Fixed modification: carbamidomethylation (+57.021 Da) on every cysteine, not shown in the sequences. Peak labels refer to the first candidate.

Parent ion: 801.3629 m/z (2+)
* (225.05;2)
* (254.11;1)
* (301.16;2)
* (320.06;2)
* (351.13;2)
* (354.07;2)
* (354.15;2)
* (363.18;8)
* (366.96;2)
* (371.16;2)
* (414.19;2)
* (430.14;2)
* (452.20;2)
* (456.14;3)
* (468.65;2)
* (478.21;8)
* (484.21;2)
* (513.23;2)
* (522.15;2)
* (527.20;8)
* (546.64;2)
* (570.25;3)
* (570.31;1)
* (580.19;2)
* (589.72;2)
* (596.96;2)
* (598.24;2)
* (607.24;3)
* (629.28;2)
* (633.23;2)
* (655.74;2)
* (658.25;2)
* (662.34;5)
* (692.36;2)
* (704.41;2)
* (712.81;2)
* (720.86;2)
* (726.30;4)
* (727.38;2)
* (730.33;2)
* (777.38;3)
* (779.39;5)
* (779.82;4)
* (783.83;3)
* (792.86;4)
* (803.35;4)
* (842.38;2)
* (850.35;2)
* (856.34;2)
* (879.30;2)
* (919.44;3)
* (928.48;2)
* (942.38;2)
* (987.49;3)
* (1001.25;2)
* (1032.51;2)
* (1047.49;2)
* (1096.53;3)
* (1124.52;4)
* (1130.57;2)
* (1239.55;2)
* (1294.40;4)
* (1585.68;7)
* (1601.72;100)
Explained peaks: 363.18 (y3 +SEK); 478.21 (y4 +N[+0.9840]); 662.34 (y6 +AL); 527.20 (b5); 598.24 (b6 +A); 726.30 (b7 +Q); 1124.52 (b11); 1239.55 (b12 +N[+0.9840]); 570.25 (a6); 792.86 (prec-NH3^2+); 1601.72 (prec)
What it could be:
1. HGTCAAQVDALN[+0.9840]SEK (moderate, 65%)
Measured neutral mass: 1600.711 Da

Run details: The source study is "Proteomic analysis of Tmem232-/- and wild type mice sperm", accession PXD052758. Species of origin: Mus musculus. Conditions of this sample: material: sperm from caudal epididymis; time: 8 weeks old; multiplexed genotypes: Tmem232 knockout and wild type. Digestion: trypsin. The spectra were recorded on timsTOF Pro. Peaks come from MaxQuant's processed lists, in which most multiply charged fragments are given as 1+.